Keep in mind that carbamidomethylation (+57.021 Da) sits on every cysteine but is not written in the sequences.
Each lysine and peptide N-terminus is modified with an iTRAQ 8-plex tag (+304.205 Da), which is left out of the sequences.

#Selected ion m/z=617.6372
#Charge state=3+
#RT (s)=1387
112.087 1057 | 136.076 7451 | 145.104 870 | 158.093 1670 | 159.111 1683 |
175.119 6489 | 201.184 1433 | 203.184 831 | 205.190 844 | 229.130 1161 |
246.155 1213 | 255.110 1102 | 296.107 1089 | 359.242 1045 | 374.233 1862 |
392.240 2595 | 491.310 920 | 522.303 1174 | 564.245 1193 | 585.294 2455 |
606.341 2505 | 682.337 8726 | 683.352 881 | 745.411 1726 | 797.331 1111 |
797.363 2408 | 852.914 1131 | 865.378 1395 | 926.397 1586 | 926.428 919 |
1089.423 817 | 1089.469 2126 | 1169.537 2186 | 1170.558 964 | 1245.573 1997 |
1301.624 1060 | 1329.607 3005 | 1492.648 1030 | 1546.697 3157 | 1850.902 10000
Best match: SVDRYEDCYLAR (99%)
PTMs: only the fixed ones; Backbone bonds with an ion: 11 of 11; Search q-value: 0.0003; Protein: Serotransferrin (TF, A0ABI7XZV6); Residues: 258-269; Protein's organism: Felis catus; Order taken from the database: none
Peak labels:
112.087 imm. R-NH3
136.076 imm. Y
158.093 y1-NH3
175.119 y1
229.130 y2-NH3
246.155 y2
359.242 y3
392.240 b1
491.310 b2
522.303 y4
564.245 internal-DRYE
585.294 b7²⁺
606.341 b3
682.337 y5
745.411 b4-NH3
797.363 y6
926.397 y7
1089.469 y8
1245.573 y9
1329.607 b8
1492.648 b9
1850.902 precursor

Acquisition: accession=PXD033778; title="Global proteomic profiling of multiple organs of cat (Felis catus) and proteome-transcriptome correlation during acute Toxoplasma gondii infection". In terms of species, the sample is from Felis catus. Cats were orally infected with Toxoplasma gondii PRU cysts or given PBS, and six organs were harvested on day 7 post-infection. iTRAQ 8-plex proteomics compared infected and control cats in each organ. Recorded for this sample: time: 7 days post-infection. The proteins had been digested by trypsin. The measurements were made on TripleTOF 5600.